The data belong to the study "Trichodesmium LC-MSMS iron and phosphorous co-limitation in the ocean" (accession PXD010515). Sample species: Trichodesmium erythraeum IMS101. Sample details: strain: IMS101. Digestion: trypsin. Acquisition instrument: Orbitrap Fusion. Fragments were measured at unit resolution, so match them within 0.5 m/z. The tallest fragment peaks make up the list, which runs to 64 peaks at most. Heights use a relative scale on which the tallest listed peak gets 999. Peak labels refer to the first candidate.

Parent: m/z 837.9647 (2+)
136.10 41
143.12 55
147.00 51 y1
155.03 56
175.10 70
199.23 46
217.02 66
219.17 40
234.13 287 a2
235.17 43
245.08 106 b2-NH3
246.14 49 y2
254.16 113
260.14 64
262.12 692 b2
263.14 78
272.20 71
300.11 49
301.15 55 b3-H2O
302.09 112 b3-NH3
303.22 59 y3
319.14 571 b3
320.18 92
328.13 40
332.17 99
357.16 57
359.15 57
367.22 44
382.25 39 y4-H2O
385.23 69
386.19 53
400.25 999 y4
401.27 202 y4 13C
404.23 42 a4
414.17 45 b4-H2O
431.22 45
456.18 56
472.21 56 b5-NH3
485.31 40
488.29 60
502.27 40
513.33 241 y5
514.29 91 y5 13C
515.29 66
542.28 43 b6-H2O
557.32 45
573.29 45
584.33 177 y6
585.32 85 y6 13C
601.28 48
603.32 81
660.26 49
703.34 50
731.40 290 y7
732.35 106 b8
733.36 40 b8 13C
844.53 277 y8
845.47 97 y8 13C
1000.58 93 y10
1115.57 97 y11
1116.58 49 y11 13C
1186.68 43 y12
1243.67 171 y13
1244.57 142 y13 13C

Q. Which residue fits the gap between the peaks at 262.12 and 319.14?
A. Taking the difference yields 57.02, in agreement with glycine (G), residue mass 57.02.

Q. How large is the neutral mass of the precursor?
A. From (m/z − 1.00728) × 2 we get 1673.915 Da.

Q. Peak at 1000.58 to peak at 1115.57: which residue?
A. Subtraction gives 114.99, which matches the residue mass of aspartate (D) (115.03).

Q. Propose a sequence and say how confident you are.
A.
1. NFGIGADGVIFALPGVK (confidence 99%)

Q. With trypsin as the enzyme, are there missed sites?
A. It has none.